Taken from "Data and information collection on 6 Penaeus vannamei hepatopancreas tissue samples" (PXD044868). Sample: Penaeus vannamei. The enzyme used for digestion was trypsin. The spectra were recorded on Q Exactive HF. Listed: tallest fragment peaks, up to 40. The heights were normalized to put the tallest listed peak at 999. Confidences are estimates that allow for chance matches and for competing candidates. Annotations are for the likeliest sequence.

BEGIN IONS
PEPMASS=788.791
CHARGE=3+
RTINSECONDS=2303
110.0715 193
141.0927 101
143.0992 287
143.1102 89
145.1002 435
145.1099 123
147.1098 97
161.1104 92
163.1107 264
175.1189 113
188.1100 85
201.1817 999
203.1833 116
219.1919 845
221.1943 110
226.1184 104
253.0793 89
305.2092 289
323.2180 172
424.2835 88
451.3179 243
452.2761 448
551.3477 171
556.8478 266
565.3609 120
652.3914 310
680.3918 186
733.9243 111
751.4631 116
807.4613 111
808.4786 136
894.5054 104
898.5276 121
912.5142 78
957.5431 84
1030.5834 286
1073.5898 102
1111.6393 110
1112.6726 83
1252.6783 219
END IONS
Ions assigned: 305.21: cleaved tag, 424.28: a1, 451.32: y1, 452.28: b1, 551.35: b2, 556.85: b4(2+), 565.36: y2, 652.39: y3, 680.39: b3, 733.92: b7(2+), 751.46: y4, 807.46: b8(2+), 898.53: y5, 957.54: b11(2+), 1252.68: y8
Suggested sequence: [iTRAQ8plex]-FVEK[iTRAQ8plex]PQEFVSNK[iTRAQ8plex]
Estimated probability: 99%
Modified residues: an iTRAQ 8-plex tag on the N-terminus, an iTRAQ 8-plex tag on K4 and an iTRAQ 8-plex tag on K12 | Elemental formula: C88[13C]21H174N25[15N]3O29 | Theoretical neutral mass: 2363.3617 Da | Bond coverage: 9 of 11 | Precursor neutral mass: 2363.351 Da | Residues whose order the peaks leave open: P5-E7